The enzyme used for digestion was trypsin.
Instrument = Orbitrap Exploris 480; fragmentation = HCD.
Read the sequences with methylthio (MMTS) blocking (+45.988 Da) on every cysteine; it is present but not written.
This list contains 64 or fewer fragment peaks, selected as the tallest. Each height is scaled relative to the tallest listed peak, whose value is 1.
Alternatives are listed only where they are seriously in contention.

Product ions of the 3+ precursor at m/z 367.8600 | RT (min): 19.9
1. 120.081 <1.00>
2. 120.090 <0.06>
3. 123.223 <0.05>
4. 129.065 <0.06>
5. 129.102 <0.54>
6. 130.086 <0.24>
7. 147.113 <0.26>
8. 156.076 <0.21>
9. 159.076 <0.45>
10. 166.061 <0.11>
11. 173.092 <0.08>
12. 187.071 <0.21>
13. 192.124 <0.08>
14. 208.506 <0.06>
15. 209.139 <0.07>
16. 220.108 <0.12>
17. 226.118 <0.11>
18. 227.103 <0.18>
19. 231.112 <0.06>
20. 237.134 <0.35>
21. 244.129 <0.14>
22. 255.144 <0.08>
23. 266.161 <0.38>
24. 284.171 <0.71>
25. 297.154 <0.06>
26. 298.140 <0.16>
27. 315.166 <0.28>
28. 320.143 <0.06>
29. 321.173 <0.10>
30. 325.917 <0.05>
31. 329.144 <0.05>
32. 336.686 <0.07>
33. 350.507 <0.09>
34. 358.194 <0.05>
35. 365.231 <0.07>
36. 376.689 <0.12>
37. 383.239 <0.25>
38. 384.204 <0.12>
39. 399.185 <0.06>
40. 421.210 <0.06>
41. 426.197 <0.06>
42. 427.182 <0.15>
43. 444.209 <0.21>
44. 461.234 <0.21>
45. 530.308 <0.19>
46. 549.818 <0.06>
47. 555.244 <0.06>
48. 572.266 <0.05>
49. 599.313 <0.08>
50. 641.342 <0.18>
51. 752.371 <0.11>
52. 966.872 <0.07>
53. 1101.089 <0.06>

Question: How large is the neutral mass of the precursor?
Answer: M = (m/z − 1.00728) × 3 = 1100.558 Da.

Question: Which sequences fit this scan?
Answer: KDAEQFVHK (secure, 99%)

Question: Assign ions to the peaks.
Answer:
120.081,imm. F
129.102,y1-H2O
130.086,y1-NH3
147.113,y1
159.076,int(DA-CO)
187.071,int(DA)
192.124,y3^2+
209.139,int(VH-CO)
226.118,b2-H2O
227.103,b2-NH3
237.134,int(VH)
244.129,b2
266.161,y2-H2O
284.171,y2
297.154,b3-H2O
298.140,b3-NH3
315.166,b3
321.173,y5-NH3^2+
329.144,int(AEQ)
365.231,y3-H2O
383.239,y3
384.204,int(FVH)
421.210,y7-NH3^2+
426.197,b4-H2O
427.182,b4-NH3
444.209,b4
530.308,y4
555.244,b5-NH3
572.266,b5
641.342,y5-NH3

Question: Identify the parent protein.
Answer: Uncharacterized protein (AXG93_3109s1020, A0A176VS93), residues 8 to 16 (shared; other genes: 1).

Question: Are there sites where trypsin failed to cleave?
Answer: 1 (after K1).

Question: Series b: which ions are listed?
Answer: b2, b3, b4 and b5.